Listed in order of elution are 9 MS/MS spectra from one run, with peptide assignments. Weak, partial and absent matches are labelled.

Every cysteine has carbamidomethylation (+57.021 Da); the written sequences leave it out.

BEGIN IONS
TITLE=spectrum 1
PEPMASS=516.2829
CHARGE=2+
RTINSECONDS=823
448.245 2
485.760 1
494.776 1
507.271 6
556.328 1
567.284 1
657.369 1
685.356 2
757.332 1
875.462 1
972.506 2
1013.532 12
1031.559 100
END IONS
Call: RGAGLETATR
Certainty: 0.90
Lower-ranked matches: n/a
Precursor error: -0.7 ppm; From protein: Probable cytosol aminopeptidase (pepA, A0A0H3C759)
Assignments:
- 448.245: y4
- 507.271: p-H2O²⁺
- 567.284: b6-NH3
- 657.369: a7
- 685.356: b7
- 875.462: y9
- 1031.559: p

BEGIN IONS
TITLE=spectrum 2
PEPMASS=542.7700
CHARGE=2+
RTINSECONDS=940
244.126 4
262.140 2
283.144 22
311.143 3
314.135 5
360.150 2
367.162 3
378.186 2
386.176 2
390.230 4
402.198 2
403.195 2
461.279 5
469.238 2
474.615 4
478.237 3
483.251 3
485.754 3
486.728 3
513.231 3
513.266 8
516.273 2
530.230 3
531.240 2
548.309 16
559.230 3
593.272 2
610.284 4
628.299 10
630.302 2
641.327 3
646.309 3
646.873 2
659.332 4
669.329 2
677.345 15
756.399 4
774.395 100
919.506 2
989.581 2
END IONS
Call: FYPESAKDK
Certainty: 0.99
Lower-ranked matches: n/a
Precursor error: +1.6 ppm; From protein: TonB-dependent receptor (CCNA_03227, A0A0H3CB54)
Assignments:
- 244.126: y2-H2O
- 262.140: y2
- 283.144: a2
- 311.143: b2
- 314.135: int PES
- 390.230: y3
- 402.198: int SAKD
- 403.195: b7-H2O²⁺
- 461.279: y4
- 469.238: y8²⁺
- 513.266: int PESAK
- 548.309: y5
- 628.299: int PESAKD
- 659.332: y6-H2O
- 677.345: y6
- 756.399: y7-H2O
- 774.395: y7

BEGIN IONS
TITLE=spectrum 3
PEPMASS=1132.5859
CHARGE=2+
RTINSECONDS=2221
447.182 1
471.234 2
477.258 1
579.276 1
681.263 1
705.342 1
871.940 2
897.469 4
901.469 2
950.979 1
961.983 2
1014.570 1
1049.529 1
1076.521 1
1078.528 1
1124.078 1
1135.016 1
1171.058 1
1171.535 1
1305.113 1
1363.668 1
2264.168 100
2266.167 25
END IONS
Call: LLDEPPHVLATGGGAFVNAETR
Certainty: 0.60
Lower-ranked matches: something unlisted, probability 0.40
Assignments:
- 897.469: y18²⁺
- 901.469: b8
- 961.983: y19²⁺
- 1014.570: b9
- 1078.528: y11
- 1124.078: p-NH3²⁺
- 2264.168: p

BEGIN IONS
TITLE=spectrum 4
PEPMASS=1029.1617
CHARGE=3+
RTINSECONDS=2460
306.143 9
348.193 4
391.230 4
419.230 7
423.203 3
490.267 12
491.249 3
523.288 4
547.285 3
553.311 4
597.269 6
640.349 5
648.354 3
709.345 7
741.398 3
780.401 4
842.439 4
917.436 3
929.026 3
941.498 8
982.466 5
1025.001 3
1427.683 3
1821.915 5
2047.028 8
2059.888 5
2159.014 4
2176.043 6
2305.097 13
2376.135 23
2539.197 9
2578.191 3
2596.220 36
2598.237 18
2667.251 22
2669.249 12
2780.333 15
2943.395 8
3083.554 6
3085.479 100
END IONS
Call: AAYLAGYAEEGALEHIGFGTMNGADGKPFK
Certainty: 0.90
Lower-ranked matches: n/a
Precursor error: -0.6 ppm; From protein: Arginine--tRNA ligase (argS, B8H4W0)
Assignments:
- 306.143: b3
- 348.193: int AYL
- 391.230: y3
- 419.230: b4
- 490.267: b5
- 547.285: b6
- 2047.028: y20
- 2159.014: y21-NH3
- 2176.043: y21
- 2305.097: y22
- 2376.135: y23
- 2539.197: y24
- 2578.191: y25-H2O
- 2596.220: y25
- 2667.251: y26
- 2780.333: y27
- 2943.395: y28
- 3085.479: p

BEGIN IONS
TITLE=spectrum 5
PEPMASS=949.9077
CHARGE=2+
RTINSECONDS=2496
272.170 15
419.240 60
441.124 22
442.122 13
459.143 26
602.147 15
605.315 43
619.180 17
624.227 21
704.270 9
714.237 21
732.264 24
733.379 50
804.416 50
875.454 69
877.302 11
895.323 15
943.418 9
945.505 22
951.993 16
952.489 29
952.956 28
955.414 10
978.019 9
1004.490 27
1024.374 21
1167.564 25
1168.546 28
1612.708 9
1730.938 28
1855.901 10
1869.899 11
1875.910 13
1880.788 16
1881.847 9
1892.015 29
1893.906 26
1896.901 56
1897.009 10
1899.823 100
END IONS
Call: GDDGNCIYEAAQWFPR
Certainty: 0.99
Lower-ranked matches: n/a
Precursor error: -2.4 ppm; From protein: Membrane alanine aminopeptidase (CCNA_01202, A0A0H3C5Y0)
Assignments:
- 272.170: y2
- 419.240: y3
- 442.122: b5-NH3
- 459.143: b5
- 602.147: b6-NH3
- 605.315: y4
- 619.180: b6
- 704.270: a7
- 714.237: b7-H2O
- 732.264: b7
- 733.379: y5
- 804.416: y6
- 875.454: y7
- 877.302: b8-H2O
- 895.323: b8
- 1004.490: y8
- 1024.374: b9
- 1167.564: y9

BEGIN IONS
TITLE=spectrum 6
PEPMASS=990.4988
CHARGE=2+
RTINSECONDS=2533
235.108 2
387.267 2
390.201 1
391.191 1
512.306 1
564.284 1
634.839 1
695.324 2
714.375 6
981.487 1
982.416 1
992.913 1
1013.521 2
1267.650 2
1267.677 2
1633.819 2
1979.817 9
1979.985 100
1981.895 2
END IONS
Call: SFLFSMPVGGKDPDDVLR
Certainty: 0.60
Lower-ranked matches: something unlisted, probability 0.40
Assignments:
- 235.108: b2
- 387.267: y3
- 564.284: b5-H2O
- 695.324: b6-H2O
- 714.375: y6
- 981.487: p-H2O²⁺
- 1267.677: y12
- 1979.985: p

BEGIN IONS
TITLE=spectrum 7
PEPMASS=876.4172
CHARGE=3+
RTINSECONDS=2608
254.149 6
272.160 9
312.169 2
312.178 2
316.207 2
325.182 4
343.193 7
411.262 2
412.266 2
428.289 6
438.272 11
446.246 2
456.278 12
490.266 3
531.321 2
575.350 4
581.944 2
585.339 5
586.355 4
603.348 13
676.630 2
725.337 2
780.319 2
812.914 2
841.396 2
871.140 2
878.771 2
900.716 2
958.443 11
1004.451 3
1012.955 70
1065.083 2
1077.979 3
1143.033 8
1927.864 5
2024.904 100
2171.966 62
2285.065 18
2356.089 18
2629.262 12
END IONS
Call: GTLALFPSCLWHGTQPFTDADHR
Certainty: 0.90
Lower-ranked matches: n/a
Precursor error: -3.4 ppm; From protein: Tetratricopeptide repeat-containing 2OG-Fe(II) oxygenase (CCNA_02909, A0A0H3CAZ9)
Assignments:
- 254.149: b3-H2O
- 272.160: b3
- 312.178: y2
- 325.182: b4-H2O
- 343.193: b4
- 428.289: a5
- 438.272: b5-H2O
- 456.278: b5
- 585.339: b6-H2O
- 603.348: b6
- 958.443: y8
- 1004.451: y17-NH3²⁺
- 1012.955: y17²⁺
- 1077.979: y18-NH3²⁺
- 1143.033: y19²⁺
- 1927.864: y16
- 2024.904: y17
- 2171.966: y18
- 2285.065: y19
- 2356.089: y20

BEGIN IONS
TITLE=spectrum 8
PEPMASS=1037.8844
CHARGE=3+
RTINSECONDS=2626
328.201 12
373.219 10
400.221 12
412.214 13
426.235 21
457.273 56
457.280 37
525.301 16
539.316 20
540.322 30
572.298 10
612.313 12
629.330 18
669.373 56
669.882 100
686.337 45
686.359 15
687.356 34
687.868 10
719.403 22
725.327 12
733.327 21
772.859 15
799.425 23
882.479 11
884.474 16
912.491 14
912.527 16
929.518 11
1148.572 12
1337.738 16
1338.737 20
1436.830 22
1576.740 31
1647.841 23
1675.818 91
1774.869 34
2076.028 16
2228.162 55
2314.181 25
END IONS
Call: ILTGVDEFDRVCGGGVVPGSALLIGGDPGVGK
Certainty: 0.90
Lower-ranked matches: n/a
Precursor error: +7.8 ppm; From protein: DNA repair protein RadA (radA, A0A0H3C7A4)
Assignments:
- 400.221: y9²⁺
- 426.235: int PGSAL
- 457.280: y5
- 539.316: int PGSALL
- 572.298: y6
- 629.330: y7
- 669.373: y15²⁺
- 686.337: y8
- 799.425: y9
- 912.527: y10
- 1148.572: b23-NH3²⁺
- 1337.738: y15
- 1338.737: y15+i
- 1436.830: y16
- 1576.740: b15
- 1675.818: b16
- 1774.869: b17

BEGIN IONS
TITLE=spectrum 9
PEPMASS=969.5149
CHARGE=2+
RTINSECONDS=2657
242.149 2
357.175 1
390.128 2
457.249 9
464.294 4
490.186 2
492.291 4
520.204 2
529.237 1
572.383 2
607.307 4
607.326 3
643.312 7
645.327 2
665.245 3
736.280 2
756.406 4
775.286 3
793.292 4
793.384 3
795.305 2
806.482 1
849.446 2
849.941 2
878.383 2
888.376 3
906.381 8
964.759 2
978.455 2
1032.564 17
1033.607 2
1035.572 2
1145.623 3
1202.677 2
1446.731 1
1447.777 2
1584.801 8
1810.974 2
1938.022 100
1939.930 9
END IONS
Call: AAVLHDWLYLIGEPGQR
Certainty: 0.99
Lower-ranked matches: n/a
Precursor error: -0.4 ppm; From protein: DUF1353 domain-containing protein (CCNA_00582, A0A0H3C5T5)
Assignments:
- 242.149: b3
- 457.249: y4
- 464.294: a5
- 492.291: b5
- 607.326: b6
- 643.312: y6
- 756.406: y7
- 793.384: b7
- 1145.623: y10
- 1446.731: y12
- 1938.022: p
Probable second peptide in the scan: GDDTFEAGIPESFNVLVK [z=2] - b8 793.292, b9 906.381, y9 1032.564, y11 1202.677

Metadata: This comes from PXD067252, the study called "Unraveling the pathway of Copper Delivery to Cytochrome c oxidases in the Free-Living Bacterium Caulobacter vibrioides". The sample comes from Caulobacter vibrioides NA1000. Conditions of this sample: strain: NA1000; material: whole cells. Protease for the digest: trypsin. Spectrometer: timsTOF Pro.